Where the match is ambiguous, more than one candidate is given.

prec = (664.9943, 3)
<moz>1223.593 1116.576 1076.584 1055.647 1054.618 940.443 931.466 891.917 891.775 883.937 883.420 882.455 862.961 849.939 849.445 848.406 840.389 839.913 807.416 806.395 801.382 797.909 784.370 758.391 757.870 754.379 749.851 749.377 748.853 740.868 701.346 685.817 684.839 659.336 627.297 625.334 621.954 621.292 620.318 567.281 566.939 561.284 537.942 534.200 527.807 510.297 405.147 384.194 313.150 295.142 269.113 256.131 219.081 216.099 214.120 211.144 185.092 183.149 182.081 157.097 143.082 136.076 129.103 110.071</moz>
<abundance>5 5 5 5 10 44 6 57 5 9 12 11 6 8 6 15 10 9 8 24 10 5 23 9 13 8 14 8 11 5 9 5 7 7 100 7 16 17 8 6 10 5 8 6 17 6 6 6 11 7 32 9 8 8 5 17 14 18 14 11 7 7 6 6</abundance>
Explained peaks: y1 +Y at 182.081 | y2 +S at 269.113 | y4 +KI at 510.297 | y7 +KEN(+0.98) at 882.455 | y12++ at 748.853 | y13++ +A at 784.370 | y14++ +Q at 848.406 | y15++ +S at 891.917 | y16++ +P at 940.443 | y16+++ at 627.297 | b2 +IP at 211.144 | b6 at 625.334 | b7 +E at 754.379 | b11++ at 620.318 | b12++ +E at 684.839 | b14++ +N(+0.98)K at 806.395 | a2 at 183.149 | PS-CO internal at 157.097 | PS internal at 185.092 | SQ internal at 216.099 | PSQ-H2O internal at 295.142 | PSQ internal at 313.150 | immonium H at 110.071 | immonium Y at 136.076
Peptide candidates:
#1 IPSQAQEYGHKEN(+0.98)KISY: 0.99
Molecular formula: C88H133N23O30
Monoisotopic mass: 1991.9589 Da
Matched intensity: 59%

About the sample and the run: Species sampled: Homo sapiens. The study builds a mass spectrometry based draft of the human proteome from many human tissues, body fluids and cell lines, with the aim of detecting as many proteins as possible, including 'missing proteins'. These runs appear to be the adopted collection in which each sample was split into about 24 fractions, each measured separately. Spectra were acquired by HCD fragmentation.